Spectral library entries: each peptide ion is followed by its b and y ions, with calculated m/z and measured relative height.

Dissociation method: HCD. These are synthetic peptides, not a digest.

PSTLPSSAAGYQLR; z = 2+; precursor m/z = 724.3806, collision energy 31
175.119 9 y1
185.092 11 b2
286.140 32 b3
288.203 2 y2
399.224 9 b4
416.262 3 y3
496.277 1 b5
525.272 5 y10(2+)
579.325 2 y4
583.309 3 b6
632.338 1 y12(2+)
636.346 4 y5
670.341 1 b7
707.383 9 y6
741.378 3 b8
778.421 6 y7
865.453 5 y8
952.485 5 y9
1049.537 100 y10
1160.558 1 b12
1162.621 5 y11
1263.669 4 y12
1273.642 1 b13
1350.701 4 y13

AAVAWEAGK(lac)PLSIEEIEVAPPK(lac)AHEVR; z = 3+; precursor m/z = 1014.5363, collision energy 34
143.081 4 b2
175.119 5 y1
242.150 22 b3
274.187 4 y2
313.187 11 b4
454.751 4 y7(2+)
499.266 5 b5
503.277 16 y8(2+)
540.289 9 y4
611.326 5 y5
628.309 6 b6
699.346 2 b7
756.367 2 b8
811.442 2 y6
908.495 9 y7
956.484 6 b9
1005.548 100 y8
1043.563 8 y18(2+)
1076.585 34 y9
1175.653 17 y10
1304.696 19 y11
1417.780 9 y12
1546.822 6 y13
1675.865 7 y14
1788.949 3 y15
1875.981 2 y16

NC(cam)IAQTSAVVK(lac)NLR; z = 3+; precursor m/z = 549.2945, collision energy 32
175.119 40 y1
288.203 10 y2
301.685 5 y4(2+)
351.219 22 y5(2+)
400.753 5 y6(2+)
402.246 38 y3
459.202 1 b4
587.261 1 b5
602.362 77 y4
701.430 100 y5
800.499 36 y6
871.536 36 y7
958.568 12 y8
1059.616 1 y9
1258.711 1 y11

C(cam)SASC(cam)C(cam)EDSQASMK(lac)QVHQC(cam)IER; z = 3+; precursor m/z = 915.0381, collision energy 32
175.119 100 y1
304.162 37 y2
319.107 4 b3
406.139 6 b4
417.246 22 y3
855.243 2 b7
887.422 2 y14(2+)
1009.457 11 y16(2+)

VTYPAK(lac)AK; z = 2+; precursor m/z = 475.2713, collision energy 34
147.113 8 y1
201.123 20 b2
218.150 7 y2
293.682 29 y5(2+)
375.213 2 y6(2+)
418.266 22 y3
489.303 20 y4
532.277 8 b5
586.356 100 y5
749.419 36 y6
850.467 13 y7

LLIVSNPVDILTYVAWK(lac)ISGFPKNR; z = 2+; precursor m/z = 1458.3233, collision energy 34
175.119 8 y1
227.175 88 b2
340.259 100 b3
439.328 43 b4
526.360 17 b5
640.403 43 b6
737.456 13 b7
836.524 7 b8
951.551 74 b9
1064.635 25 b10

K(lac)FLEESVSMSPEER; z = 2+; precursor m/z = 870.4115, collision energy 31
175.119 35 y1
304.162 26 y2
348.192 93 b2
433.204 2 y3
461.276 64 b3
530.257 57 y4
562.271 1 b9(2+)
590.318 17 b4
617.289 56 y5
640.277 1 y11(2+)
719.361 4 b5
748.329 30 y6
806.393 2 b6
835.361 100 y7
905.461 2 b7
934.430 28 y8
992.494 1 b8
1021.462 76 y9
1123.534 1 b9
1150.505 50 y10
1210.566 1 b10
1279.547 57 y11
1392.631 56 y12
1539.700 4 y13
1565.704 1 b13

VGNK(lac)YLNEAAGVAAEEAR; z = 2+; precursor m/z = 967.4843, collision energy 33
136.074 16 immonium Y
157.097 4 b2
175.119 32 y1
246.156 30 y2
271.140 13 b3
375.199 14 y3
471.256 29 b4
504.241 12 y4
575.278 15 y5
634.320 11 b5
646.315 45 y6
745.384 9 y7
747.404 5 b6
802.405 53 y8
873.442 57 y9
944.480 74 y10
990.489 4 b8
1073.522 39 y11
1187.565 100 y12
1300.649 95 y13
1463.713 62 y14